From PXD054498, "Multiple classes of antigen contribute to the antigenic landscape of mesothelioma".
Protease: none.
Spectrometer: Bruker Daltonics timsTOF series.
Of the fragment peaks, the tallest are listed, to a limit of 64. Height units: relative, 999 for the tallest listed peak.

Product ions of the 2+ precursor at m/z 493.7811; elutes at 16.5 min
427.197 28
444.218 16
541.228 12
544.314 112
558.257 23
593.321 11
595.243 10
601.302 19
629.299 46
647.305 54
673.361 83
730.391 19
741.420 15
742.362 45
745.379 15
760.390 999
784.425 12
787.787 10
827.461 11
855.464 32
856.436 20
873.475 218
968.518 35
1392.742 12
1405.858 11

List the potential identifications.
IISEARNAL (prob. 0.95); alternatively ILSSSPRNL (prob. 0.05)

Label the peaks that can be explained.
444.218	int. SEAR
544.314	y5
673.361	y6
760.390	y7
784.425	b7
827.461	a8
855.464	b8
873.475	y8

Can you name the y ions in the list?
y5, y6, y7 and y8.

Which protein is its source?
Armadillo repeat-containing protein 2 (ARMC2, Q8NEN0), residues 29 to 37.

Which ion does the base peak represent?
Peak m/z 760.390 -> y7: the last 7 residues (SEARNAL), charge 1+.